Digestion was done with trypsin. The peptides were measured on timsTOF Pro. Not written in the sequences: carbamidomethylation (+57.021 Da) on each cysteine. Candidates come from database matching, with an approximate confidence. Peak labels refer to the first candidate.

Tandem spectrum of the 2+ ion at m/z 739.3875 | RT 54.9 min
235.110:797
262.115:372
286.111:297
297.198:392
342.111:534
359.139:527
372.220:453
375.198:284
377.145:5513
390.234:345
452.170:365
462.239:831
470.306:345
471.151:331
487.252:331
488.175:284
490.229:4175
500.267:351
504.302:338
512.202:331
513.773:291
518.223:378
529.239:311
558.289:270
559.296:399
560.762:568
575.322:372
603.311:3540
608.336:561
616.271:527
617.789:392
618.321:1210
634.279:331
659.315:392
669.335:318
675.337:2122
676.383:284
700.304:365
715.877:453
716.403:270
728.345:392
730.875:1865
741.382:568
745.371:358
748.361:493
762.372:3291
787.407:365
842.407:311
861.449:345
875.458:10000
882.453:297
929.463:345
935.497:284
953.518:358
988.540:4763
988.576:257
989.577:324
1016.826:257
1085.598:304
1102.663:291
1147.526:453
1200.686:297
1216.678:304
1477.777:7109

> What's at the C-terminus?
Lysine, K.

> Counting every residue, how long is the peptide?
It has 13 residues.

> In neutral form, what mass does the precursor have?
Neutral mass: 1476.760 Da; formula: (m/z − 1.00728) × 2.

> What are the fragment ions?
235.110: a2+ | 372.220: y3-H2O+ | 377.145: b3+ | 390.234: y3+ | 487.252: y4-NH3+ | 490.229: b4+ | 575.322: a5+ | 603.311: b5+ | 608.336: y11++ | 618.321: y5+ | 675.337: y6+ | 716.403: b6+ | 730.875: p-NH3++ | 762.372: y7+ | 875.458: y8+ | 988.540: y9+

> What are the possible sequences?
DFNLIISGNNDKK, 99%

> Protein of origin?
Glycosyltransferase involved in cell wall bisynthesis (SAMN05444388_105262, A0A1M5P7C7), residues 208 to 220.

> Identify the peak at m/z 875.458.
The ion at m/z 875.458 is y8+, corresponding to the last 8 residues (ISGNNDKK), charge 1+.

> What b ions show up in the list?
b3, b4, b5 and b6.